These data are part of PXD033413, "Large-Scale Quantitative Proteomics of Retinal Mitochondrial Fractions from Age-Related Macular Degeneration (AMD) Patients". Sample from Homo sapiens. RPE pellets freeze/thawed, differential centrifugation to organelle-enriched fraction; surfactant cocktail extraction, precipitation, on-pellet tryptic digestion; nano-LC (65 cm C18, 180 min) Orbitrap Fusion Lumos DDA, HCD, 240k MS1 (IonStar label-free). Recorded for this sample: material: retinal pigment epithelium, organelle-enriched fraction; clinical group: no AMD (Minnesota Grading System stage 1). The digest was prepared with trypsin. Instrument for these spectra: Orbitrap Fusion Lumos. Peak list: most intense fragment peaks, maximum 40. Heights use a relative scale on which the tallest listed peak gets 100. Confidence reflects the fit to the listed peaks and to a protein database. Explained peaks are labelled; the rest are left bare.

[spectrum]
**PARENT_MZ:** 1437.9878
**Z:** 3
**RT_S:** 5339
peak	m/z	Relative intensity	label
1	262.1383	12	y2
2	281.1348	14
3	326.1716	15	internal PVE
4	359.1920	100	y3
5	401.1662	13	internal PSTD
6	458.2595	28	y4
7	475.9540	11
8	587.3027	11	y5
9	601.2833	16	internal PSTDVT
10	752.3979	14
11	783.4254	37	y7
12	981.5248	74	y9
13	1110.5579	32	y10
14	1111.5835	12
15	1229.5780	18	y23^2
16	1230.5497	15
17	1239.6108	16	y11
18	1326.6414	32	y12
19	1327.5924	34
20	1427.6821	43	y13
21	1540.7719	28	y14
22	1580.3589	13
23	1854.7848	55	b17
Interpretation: DVEETELSAEHSPETAEPSTDVTSTELTSEEPTPVEVPDK
Confidence: probable, 90%
Alternatives: -
Elemental formula: C180H283N43O79; Precursor error: -0.8 ppm; Bond coverage: 12 of 39; Protein: Microfibrillar-associated protein 3-like (MFAP3L, O75121); Residues: 342-381; Taxon: Homo sapiens